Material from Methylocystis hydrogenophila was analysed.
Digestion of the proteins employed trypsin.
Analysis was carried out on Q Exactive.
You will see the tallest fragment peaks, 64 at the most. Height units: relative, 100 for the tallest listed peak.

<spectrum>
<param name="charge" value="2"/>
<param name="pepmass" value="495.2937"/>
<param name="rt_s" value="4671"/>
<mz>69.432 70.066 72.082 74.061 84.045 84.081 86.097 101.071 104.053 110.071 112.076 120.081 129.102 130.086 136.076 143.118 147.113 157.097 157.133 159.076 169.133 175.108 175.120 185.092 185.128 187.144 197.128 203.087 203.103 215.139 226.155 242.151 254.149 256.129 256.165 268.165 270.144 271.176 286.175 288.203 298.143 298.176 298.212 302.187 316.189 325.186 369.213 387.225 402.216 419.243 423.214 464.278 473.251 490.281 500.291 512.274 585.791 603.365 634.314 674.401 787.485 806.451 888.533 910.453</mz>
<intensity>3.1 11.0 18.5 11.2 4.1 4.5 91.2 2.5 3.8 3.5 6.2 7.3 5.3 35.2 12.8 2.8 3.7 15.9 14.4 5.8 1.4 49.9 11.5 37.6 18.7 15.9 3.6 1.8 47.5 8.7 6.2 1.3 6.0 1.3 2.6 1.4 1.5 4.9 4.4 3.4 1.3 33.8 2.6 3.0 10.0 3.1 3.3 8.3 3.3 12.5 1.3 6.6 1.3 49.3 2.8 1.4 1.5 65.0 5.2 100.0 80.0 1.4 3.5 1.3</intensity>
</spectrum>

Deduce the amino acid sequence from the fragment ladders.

The 2+ precursor at m/z 495.2937 corresponds to a neutral mass of 988.573 Da.

The y series goes from the C-terminus, and its starting value is water plus a proton (19.018):
y1 175.120: +156.102 = R
y2 288.203: +113.083 = L/I
y3 419.243: +131.040 = M
y4 490.281: +71.038 = A
y5 603.365: +113.084 = L/I
y6 674.401: +71.036 = A
y7 787.485: +113.084 = L/I
y8 888.533: +101.048 = T
Step from the final y ion to the whole peptide (MH+): 101.05 = T

b ladder, starting at 1.007 for a proton, read from the N-terminus:
b2 203.103: +202.096 = a gap that fits A + M, or T + T (order open)
b3 316.189: +113.086 = L/I
b4 387.225: +71.036 = A

The matched peptide is TTLALAMLR, calculated mass 988.574 Da. Telling L from I takes more than these masses.

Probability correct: 0.99
Assigned peaks:
  175.120 y1
  288.203 y2
  419.243 y3
  490.281 y4
  603.365 y5
  302.187 y5++
  674.401 y6
  787.485 y7
  888.533 y8
  203.103 b2
  316.189 b3
  387.225 b4
  271.176 y2-NH3
  402.216 y3-NH3
  473.251 y4-NH3
  185.092 b2-H2O
  298.176 b3-H2O
  369.213 b4-H2O
  74.061 a1
  175.108 a2
  157.133 internal LA-CO
  185.128 internal LA
  187.144 internal TL-CO
  197.128 internal TL-H2O
  203.087 internal AM
  215.139 internal TL
  256.165 internal ALA
  268.165 internal TLA-H2O
  286.175 internal TLA
  298.212 internal LAL
  86.097 L/I immonium
  104.053 M immonium